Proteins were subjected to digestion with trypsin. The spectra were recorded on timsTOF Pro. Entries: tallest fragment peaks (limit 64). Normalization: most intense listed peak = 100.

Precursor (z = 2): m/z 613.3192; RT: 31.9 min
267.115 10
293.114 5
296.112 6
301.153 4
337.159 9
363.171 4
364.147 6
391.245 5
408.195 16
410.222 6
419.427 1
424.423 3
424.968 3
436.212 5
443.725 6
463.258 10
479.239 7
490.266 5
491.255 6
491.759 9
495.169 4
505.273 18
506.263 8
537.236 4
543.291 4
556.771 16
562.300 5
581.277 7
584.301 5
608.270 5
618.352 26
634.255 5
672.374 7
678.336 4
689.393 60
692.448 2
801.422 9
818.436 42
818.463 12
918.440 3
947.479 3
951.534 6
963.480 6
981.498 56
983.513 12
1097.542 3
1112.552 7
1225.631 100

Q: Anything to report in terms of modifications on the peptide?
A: No reportable modification.

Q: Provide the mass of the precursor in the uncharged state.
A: First m/z − 1.00728, then × 2: 1224.624 Da.

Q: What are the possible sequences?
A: LMYEALDSRK, confident

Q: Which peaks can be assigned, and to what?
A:
ion	m/z
prec	1225.63
y6	689.39
y8	981.50
y7	818.44
y5	618.35
y4	505.27
b3	408.20
y9^2	556.77
y7-17	801.42
y9	1112.55
y6-17	672.37
y8^2	491.26
internal YEA	364.15
y8-18	963.48
b5	608.27
internal YE	293.11
b4	537.24

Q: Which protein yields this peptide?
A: Lipoprotein (BKM63_01060, A0A1J7CQN3), residues 166 to 175 (other genes whose proteins hold it: 1).

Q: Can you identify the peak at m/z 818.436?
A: mz=818.436; ion=y7; description=the last 7 residues (EALDSRK), charge 1+